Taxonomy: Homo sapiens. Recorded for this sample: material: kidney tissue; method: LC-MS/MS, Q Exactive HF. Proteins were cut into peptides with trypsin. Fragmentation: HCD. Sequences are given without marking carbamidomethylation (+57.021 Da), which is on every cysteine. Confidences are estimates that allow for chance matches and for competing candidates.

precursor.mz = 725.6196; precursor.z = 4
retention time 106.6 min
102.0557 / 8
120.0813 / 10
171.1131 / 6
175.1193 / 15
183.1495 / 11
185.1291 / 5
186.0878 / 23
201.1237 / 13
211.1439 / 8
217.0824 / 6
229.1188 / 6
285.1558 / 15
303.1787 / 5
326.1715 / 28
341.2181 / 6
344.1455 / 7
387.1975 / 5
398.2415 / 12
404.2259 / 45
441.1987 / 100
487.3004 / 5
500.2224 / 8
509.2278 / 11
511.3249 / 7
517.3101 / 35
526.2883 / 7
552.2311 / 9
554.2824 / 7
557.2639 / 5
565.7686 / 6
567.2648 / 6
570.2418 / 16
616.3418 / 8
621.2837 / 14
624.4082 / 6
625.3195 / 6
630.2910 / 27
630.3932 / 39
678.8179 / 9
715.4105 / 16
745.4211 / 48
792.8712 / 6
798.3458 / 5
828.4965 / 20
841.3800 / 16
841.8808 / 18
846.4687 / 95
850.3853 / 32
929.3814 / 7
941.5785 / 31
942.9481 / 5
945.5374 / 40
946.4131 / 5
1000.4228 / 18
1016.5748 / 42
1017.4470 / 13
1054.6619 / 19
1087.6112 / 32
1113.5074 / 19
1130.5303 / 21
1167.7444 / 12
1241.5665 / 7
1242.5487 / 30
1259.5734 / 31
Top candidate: QGSLYHEMAIEPLDDIAAVTDILTQR
Assignment confidence: firm
PTMs: none | Elemental formula: C126H203N33O43S | Calculated monoisotopic mass: 2898.4433 Da | Intensity explained: 81% | Backbone bonds with an ion: 18 of 25 | Organism: Homo sapiens | Measured neutral mass: 2898.449 Da
Annotation:
- 175.12: y1+ +R
- 303.18: y2+ +Q
- 404.23: y3+ +T
- 517.31: y4+ +L
- 630.39: y5+ +I
- 745.42: y6+ +D
- 846.47: y7+ +T
- 945.54: y8+ +V
- 1016.57: y9+ +A
- 1087.61: y10+ +A
- 186.09: b2+ +QG
- 946.41: b8+
- 1017.45: b9+ +A
- 509.23: b9++
- 1130.53: b10+ +I
- 565.77: b10++
- 1259.57: b11+ +E
- 630.29: b11++
- 678.82: b12++ +P
- 792.87: b14++ +LD
- 850.39: b15++ +D
- 387.20: y3-NH3+
- 798.35: b7-NH3+
- 929.38: b8-NH3+
- 1000.42: b9-NH3+
- 500.22: b9-H2O++
- 1113.51: b10-NH3+
- 1241.57: b11-H2O+
- 1242.55: b11-NH3+
- 621.28: b11-H2O++
- 841.38: b15-H2O++
- 841.88: b15-NH3++
- 171.11: int AV
- 183.15: int PL-CO
- 185.13: int AI
- 201.12: int SL
- 211.14: int PL
- 217.08: int TD
- 229.12: int LD
- 326.17: int PLD
- 344.15: int LDD
- 441.20: int PLDD
- 554.28: int PLDDI
- 625.32: int PLDDIA
- 102.06: E immonium